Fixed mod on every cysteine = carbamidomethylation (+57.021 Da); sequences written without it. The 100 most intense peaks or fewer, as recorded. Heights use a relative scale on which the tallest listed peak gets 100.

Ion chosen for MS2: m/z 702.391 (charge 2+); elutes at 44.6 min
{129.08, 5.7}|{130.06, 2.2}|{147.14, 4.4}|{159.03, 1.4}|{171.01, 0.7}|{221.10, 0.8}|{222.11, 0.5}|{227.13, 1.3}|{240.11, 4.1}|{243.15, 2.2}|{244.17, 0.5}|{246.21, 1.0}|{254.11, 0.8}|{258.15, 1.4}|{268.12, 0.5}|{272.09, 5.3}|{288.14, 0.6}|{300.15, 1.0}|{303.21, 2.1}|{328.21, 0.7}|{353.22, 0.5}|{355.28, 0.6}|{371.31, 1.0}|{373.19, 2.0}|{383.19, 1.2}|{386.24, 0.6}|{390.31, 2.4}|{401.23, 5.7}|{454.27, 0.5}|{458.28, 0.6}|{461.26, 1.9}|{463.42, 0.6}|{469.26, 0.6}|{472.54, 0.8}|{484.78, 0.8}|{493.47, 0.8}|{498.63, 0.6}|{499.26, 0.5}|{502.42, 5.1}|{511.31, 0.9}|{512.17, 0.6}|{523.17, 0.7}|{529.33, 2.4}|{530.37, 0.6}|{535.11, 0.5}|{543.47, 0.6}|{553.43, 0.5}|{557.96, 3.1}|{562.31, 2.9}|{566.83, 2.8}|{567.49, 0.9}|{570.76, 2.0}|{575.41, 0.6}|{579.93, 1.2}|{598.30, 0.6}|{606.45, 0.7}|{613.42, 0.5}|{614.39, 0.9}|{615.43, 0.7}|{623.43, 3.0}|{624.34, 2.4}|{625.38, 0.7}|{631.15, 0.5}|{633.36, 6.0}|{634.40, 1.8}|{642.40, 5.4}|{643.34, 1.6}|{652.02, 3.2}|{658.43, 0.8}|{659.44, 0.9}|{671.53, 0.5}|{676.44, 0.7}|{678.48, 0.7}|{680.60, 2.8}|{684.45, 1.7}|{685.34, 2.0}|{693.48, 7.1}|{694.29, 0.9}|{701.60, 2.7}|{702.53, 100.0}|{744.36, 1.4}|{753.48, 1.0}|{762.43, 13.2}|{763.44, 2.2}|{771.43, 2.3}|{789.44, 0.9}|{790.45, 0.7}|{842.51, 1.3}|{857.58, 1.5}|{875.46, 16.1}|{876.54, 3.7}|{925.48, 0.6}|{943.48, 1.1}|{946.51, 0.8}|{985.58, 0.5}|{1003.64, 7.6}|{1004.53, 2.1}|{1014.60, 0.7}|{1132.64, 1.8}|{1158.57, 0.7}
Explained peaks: 147.14 [y1 +K], 246.21 [y2 +V], 303.21 [y3 +G], 390.31 [y4 +S], 461.26 [y5 +A], 562.31 [y6 +T], 633.36 [y7 +A], 762.43 [y8 +E], 875.46 [y9 +L], 1003.64 [y10 +K], 502.42 [y10^2], 1132.64 [y11 +E], 566.83 [y11^2], 623.43 [y12^2 +L], 652.02 [y13^2 +G], 159.03 [b2 +TG], 272.09 [b3 +L], 401.23 [b4 +E], 529.33 [b5 +K], 642.40 [b6 +L], 771.43 [b7 +E], 842.51 [b8 +A], 943.48 [b9 +T], 1014.60 [b10 +A], 1158.57 [b12 +SG], 129.08 [y1-18], 744.36 [y8-18], 857.58 [y9-18], 985.58 [y10-18], 557.96 [y11-18^2], 254.11 [b3-18], 383.19 [b4-18], 511.31 [b5-18], 753.48 [b7-18], 925.48 [b9-18], 693.48 [precursor-18^2], 530.37 [b5 isotope], 634.40 [y7 isotope], 643.34 [b6 isotope], 763.44 [y8 isotope], 876.54 [y9 isotope], 1004.53 [y10 isotope]
Top hit: TGLEKLEATASGVK
Assignment confidence: almost certain, 99%
Elemental formula: C60H106N16O22
Bonds covered: 13 of 13
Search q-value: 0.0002
Neutral mass: 1402.767 Da
Order not shown by the fragments: none

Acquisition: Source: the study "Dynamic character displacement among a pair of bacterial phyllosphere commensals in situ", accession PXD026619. The study covers Rhizobium sp. Leaf68 and Sphingomonas sp. Leaf257. Proteolysis was carried out with trypsin. The instrument in this experiment was Orbitrap Fusion; ions were fragmented by HCD. The fragment scans are low resolution (about ±0.5 m/z).